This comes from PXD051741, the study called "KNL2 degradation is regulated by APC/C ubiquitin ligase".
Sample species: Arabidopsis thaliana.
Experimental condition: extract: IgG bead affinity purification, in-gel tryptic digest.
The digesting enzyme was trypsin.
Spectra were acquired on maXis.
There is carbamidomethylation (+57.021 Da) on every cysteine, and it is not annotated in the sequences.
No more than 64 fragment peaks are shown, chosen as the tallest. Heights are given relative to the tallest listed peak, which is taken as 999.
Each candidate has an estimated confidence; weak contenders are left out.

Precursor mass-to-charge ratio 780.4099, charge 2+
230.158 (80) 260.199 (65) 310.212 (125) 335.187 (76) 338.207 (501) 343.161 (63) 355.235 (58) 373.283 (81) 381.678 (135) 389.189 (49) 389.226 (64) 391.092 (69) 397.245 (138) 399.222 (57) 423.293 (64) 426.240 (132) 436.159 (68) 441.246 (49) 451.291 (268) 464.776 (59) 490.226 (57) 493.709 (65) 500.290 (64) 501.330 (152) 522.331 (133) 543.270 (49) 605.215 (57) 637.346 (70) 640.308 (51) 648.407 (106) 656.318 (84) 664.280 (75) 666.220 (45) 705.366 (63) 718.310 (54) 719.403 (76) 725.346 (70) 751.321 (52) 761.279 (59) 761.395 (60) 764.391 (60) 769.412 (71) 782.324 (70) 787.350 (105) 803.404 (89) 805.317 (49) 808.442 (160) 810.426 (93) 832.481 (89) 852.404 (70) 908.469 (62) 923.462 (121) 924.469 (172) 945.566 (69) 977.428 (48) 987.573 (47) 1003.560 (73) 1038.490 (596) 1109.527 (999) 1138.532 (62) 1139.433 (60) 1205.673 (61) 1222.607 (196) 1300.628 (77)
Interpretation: [Gln->pyro-Glu]-QIILADDCFQLLK (99%)
Molecular formula: C71H114N16O21S
Monoisotopic mass: 1558.8065 Da
Residues the ladder does not order: Q1-I3, L12-K13
Assignments:
260.199: y2
310.212: a3
338.207: b3
355.235: internal-QLL
373.283: y3
391.092: internal-DDC
423.293: a4
451.291: b4
501.330: y4
522.331: b5
637.346: b6
648.407: y5
808.442: y6
923.462: y7
1038.490: y8
1109.527: y9
1222.607: y10
1300.628: b11